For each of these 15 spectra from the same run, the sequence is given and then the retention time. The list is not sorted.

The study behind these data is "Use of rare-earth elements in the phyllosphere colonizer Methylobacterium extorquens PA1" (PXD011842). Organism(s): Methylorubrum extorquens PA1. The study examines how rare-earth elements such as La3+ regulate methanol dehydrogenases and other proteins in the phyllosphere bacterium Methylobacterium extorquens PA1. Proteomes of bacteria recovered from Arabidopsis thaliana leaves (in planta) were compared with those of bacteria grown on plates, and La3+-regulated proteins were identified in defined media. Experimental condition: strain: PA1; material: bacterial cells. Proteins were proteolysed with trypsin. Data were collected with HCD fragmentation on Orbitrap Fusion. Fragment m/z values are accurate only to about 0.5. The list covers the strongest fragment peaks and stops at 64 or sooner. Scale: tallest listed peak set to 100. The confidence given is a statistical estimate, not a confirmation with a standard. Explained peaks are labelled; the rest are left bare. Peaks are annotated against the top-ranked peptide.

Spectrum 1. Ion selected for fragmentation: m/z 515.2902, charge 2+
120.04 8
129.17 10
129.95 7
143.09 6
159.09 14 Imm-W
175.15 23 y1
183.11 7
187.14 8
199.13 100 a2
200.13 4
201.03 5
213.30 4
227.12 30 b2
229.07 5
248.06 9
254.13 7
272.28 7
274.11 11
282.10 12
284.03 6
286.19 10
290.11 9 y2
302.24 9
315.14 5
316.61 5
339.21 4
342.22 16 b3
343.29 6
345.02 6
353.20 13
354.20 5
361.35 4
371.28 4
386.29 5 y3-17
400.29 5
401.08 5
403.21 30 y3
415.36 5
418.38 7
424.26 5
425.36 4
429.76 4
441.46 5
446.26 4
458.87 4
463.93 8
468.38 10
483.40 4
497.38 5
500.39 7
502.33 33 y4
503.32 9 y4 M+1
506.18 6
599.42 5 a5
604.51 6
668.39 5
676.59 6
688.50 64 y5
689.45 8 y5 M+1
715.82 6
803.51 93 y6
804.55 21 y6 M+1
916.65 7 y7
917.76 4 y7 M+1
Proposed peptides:
- LLDWVIDR	99%
Elution time: 77.9 minutes

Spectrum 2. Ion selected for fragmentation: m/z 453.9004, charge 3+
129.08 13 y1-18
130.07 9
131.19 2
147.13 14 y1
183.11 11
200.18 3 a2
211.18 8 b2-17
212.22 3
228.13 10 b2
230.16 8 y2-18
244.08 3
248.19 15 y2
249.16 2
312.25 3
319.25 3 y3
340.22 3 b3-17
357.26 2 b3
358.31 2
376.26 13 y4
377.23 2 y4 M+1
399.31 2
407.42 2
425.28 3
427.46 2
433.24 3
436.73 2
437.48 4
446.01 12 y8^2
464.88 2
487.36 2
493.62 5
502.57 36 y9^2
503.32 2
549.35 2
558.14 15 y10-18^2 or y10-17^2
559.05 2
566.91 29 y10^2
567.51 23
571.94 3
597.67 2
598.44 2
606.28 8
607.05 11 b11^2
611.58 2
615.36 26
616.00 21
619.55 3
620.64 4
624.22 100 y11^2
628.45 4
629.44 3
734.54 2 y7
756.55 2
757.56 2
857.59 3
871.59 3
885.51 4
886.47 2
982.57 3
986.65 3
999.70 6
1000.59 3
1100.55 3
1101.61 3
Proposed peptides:
- LNEIRDNEGATK	99%
Elution time: 14.4 minutes

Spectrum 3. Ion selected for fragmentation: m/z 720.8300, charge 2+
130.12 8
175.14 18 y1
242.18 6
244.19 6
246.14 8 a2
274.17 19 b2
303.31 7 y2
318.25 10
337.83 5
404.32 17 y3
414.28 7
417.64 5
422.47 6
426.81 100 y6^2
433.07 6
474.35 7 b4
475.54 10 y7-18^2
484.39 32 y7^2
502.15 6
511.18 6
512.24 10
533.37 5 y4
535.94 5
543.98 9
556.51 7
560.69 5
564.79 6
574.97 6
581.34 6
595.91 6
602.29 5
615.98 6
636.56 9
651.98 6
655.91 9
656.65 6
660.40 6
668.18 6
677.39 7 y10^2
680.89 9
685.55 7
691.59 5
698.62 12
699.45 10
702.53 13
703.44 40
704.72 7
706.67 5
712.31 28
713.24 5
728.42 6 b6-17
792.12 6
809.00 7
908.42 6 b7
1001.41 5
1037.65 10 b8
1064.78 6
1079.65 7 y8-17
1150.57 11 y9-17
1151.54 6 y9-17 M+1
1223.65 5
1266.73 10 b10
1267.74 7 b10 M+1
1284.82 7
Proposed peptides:
- SWAEDRYETQR	99%
Elution time: 26.7 minutes

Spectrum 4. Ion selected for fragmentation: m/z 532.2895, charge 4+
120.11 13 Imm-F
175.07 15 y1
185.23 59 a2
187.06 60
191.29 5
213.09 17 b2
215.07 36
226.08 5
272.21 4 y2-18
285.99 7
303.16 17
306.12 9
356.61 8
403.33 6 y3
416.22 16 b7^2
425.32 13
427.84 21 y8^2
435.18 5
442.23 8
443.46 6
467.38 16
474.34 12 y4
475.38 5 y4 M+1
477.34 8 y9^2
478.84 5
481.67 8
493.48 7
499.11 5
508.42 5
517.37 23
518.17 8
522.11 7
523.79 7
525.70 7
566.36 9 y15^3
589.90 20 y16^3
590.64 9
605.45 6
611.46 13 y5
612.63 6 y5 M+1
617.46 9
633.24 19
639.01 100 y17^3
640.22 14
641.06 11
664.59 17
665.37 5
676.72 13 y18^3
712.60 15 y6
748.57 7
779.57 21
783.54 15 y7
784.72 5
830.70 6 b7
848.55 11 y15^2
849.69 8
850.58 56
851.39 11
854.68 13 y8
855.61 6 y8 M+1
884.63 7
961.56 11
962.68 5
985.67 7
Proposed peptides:
- VIFAQDRETLVAATHALDR	99%
Elution time: 62.4 minutes

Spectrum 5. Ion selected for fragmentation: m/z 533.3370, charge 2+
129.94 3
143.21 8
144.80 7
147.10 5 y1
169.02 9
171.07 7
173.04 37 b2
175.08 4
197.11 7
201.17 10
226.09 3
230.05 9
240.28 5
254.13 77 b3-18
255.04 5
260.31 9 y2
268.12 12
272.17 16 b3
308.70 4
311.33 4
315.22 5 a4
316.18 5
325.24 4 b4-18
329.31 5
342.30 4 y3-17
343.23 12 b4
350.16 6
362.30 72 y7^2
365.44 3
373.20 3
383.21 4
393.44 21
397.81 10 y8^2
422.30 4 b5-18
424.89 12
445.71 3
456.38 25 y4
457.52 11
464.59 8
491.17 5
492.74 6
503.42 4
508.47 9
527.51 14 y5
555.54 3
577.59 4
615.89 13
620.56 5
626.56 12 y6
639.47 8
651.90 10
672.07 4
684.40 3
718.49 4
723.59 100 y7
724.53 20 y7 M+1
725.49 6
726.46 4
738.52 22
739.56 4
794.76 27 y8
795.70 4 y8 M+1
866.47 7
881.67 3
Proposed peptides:
- ATVAPVAPVIK	99%
Elution time: 48.7 minutes

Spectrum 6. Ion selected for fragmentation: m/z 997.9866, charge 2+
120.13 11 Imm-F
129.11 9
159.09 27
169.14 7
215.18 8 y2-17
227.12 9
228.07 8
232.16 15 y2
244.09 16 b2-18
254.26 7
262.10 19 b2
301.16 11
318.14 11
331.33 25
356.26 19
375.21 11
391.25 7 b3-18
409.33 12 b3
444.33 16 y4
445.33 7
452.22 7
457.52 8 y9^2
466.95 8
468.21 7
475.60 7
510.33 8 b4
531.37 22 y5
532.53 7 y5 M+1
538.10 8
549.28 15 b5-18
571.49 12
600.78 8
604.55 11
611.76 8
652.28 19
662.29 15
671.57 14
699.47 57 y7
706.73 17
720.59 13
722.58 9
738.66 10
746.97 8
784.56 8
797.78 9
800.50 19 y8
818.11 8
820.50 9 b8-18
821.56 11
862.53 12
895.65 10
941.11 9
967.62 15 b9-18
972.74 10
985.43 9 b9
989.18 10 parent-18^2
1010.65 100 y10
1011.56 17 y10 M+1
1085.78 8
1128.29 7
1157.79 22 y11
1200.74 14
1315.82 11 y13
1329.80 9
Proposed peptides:
- TC(+57.02)FTGLSAFPITPASPDGR	99%
Elution time: 84.0 minutes

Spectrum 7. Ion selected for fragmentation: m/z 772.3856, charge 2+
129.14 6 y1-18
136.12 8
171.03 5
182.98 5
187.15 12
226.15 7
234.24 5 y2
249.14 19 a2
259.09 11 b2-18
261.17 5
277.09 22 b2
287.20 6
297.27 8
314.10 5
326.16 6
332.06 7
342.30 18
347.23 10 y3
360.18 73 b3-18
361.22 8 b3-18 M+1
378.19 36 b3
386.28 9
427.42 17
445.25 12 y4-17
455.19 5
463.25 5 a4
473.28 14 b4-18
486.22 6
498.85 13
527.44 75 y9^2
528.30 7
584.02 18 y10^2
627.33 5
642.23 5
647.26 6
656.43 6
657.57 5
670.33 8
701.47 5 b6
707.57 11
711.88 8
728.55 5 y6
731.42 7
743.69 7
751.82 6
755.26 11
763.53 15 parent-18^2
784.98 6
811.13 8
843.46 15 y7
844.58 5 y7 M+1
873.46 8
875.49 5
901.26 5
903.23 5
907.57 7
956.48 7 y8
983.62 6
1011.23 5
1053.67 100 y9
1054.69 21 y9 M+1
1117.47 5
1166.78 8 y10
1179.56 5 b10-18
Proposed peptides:
- EFTLPLDEHDLSK	99%
Elution time: 66.0 minutes

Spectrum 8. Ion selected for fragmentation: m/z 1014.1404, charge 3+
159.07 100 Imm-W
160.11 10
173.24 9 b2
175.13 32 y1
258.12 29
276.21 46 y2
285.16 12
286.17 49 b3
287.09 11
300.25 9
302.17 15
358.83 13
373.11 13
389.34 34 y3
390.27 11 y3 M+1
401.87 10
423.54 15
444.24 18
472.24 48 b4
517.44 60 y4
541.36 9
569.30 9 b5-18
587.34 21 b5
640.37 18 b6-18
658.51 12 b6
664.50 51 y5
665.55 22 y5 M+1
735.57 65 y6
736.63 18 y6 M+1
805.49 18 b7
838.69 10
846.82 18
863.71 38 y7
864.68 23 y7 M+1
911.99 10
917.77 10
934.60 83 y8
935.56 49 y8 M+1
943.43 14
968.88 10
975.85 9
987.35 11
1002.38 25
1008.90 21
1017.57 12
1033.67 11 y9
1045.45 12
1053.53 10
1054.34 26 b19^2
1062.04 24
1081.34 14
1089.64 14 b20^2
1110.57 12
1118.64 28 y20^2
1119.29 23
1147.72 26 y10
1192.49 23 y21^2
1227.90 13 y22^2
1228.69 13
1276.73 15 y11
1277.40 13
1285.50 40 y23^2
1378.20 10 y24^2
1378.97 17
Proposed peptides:
- DGLWDAFNGYHMGQTAENVAQAFQLTR	99%
Elution time: 106.1 minutes

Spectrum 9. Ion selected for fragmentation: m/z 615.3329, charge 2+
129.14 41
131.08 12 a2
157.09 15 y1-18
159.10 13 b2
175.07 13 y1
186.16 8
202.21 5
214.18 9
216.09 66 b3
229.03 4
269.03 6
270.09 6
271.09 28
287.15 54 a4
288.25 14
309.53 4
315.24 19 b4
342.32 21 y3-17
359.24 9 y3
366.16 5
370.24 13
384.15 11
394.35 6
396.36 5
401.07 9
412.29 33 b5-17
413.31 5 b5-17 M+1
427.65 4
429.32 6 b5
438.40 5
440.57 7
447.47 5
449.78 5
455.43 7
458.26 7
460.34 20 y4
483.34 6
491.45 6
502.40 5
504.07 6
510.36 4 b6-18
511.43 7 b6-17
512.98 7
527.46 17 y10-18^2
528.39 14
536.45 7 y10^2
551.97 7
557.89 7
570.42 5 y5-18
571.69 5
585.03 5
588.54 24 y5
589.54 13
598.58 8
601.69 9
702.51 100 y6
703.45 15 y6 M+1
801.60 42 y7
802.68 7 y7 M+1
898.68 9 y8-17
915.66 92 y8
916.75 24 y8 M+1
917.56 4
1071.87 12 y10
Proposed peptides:
- SAGVNVNQTALR	99%
Elution time: 33.8 minutes

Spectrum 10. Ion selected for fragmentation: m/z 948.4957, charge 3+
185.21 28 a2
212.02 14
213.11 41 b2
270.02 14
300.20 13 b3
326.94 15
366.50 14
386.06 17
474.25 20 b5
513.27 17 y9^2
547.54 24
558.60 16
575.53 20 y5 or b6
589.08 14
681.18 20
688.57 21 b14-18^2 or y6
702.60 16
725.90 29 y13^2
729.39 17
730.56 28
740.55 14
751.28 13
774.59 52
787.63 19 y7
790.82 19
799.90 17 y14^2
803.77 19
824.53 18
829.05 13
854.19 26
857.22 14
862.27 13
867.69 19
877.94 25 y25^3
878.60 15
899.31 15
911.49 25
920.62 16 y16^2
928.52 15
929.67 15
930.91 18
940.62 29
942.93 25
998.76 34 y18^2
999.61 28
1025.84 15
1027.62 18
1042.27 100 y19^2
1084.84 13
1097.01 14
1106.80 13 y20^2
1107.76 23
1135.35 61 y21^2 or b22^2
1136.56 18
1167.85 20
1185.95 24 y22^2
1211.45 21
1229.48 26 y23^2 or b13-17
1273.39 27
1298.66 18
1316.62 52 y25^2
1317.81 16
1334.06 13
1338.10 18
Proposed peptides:
- LVSSSTGESVGQNFQLLAHTVLSQNAR	99%
Elution time: 85.0 minutes

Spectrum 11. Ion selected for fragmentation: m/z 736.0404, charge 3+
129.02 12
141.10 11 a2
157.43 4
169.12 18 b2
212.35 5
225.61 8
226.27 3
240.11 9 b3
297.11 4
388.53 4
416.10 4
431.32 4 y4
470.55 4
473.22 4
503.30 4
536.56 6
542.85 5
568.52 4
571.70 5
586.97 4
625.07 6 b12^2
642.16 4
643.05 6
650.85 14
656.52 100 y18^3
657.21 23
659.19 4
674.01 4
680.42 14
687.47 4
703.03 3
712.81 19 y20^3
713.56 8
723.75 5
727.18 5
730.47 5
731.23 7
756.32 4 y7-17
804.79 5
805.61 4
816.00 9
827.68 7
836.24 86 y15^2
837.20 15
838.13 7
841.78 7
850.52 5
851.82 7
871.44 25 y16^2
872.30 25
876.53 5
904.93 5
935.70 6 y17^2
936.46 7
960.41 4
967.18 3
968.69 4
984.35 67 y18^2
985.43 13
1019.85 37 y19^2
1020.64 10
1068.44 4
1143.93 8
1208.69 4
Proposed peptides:
- APAPQAPQYRPAQGNLDAQGR	99%
Elution time: 36.3 minutes

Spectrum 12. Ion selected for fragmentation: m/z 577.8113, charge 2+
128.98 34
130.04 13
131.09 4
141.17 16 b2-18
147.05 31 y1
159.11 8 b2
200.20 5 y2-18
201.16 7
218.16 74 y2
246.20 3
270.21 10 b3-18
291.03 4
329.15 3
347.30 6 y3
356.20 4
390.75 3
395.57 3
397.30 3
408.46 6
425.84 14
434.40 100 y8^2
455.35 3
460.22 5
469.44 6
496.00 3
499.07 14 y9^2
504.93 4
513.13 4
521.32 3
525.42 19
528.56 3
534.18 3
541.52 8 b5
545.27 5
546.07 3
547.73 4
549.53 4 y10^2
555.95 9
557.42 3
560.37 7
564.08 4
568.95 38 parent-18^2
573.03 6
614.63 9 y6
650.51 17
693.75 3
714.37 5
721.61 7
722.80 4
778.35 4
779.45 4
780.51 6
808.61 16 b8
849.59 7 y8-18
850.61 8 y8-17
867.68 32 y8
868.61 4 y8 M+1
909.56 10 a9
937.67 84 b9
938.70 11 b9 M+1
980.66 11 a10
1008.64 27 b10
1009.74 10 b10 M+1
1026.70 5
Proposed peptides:
- GTEPRPGLEAK	99%
Elution time: 15.8 minutes

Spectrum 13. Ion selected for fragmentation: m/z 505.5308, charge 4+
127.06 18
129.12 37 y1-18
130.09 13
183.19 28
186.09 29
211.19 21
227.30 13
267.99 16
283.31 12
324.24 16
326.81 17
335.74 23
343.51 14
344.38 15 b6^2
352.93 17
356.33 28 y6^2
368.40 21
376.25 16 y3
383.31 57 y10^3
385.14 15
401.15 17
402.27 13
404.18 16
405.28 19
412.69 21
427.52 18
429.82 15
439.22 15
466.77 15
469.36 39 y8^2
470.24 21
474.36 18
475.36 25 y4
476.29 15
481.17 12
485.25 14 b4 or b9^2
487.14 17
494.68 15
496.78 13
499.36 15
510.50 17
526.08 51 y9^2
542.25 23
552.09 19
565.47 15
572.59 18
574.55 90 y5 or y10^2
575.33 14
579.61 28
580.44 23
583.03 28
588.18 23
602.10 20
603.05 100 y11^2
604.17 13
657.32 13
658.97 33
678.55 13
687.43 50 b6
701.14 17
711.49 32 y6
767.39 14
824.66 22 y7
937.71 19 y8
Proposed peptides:
- NVRDSDQGPILLHVVTQK	99%
Elution time: 51.6 minutes

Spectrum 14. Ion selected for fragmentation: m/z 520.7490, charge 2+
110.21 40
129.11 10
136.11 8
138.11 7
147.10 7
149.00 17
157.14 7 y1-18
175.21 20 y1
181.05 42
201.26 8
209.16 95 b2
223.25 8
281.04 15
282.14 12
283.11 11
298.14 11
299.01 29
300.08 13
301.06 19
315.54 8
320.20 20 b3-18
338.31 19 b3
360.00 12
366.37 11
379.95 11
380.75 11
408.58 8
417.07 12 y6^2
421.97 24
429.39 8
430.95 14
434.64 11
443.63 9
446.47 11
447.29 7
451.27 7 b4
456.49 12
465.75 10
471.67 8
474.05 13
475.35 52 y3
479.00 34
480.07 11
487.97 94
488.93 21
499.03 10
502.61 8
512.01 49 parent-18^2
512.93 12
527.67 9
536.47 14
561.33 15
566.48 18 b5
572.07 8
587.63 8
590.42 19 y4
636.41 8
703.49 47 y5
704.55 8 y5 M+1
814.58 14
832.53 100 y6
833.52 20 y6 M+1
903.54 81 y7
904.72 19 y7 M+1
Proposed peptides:
- HAEIDWNR	99%
Elution time: 26.6 minutes

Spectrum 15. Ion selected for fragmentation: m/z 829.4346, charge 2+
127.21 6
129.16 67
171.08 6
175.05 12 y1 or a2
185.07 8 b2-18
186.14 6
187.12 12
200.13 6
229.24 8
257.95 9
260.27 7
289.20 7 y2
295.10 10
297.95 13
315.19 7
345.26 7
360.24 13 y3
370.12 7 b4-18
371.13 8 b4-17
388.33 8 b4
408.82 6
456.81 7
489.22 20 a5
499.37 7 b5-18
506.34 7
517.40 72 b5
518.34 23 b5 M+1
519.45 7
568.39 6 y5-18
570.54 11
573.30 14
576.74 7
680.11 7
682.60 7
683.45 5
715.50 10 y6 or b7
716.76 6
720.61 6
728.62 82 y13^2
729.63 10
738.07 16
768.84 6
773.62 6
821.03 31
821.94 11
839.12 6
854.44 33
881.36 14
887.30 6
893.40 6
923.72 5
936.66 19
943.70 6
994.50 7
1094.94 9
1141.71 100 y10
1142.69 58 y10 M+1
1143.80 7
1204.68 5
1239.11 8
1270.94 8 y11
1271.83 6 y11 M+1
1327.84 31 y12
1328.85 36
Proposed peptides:
- AMKGEPTIDELIANR	99%
Elution time: 59.2 minutes